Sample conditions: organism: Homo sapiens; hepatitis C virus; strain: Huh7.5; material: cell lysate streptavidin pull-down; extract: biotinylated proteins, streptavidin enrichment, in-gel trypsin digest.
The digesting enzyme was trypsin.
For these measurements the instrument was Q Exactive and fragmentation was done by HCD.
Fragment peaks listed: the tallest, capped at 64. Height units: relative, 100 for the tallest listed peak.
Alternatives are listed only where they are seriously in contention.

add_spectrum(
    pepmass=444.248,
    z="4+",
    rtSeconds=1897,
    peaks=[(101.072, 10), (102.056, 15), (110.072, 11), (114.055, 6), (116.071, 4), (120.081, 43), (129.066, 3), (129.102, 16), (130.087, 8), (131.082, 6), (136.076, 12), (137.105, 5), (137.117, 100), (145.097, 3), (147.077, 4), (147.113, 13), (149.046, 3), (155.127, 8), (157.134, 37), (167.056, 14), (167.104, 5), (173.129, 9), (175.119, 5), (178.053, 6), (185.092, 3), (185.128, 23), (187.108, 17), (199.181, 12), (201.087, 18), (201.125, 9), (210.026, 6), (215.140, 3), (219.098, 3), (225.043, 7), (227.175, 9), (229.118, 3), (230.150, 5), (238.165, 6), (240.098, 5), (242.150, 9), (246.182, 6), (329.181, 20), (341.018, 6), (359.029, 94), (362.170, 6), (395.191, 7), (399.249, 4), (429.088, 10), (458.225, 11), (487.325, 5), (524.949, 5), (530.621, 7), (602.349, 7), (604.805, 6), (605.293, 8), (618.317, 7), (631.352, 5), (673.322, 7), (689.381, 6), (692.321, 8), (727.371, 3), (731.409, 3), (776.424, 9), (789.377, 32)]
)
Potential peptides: {"AIK[+8.0142]VEQATK[+8.0142]PSFESGR[+10.0083]": "99%"}
Modifications: a heavy SILAC label on K3, a heavy SILAC label on K9 and a heavy SILAC label on R16
Molecular formula: C58[13C]18H126N14[15N]8O25
Calculated mass: 1772.9631 Da
Cleavages seen: 9 of 15
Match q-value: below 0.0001
Ion assignments: 101.072: Q immonium | 102.056: E immonium | 120.081: F immonium | 157.134: a_2+ | 185.128: b_2+ | 242.150: y_2+ | 329.181: y_3+ | 395.191: y_7++ | 458.225: y_4+ | 530.621: b_15+++ | 604.805: y_11-NH3++ | 605.293: y_5+ | 692.321: y_6+ | 727.371: y_13++ | 731.409: b_7-NH3+ | 789.377: y_7+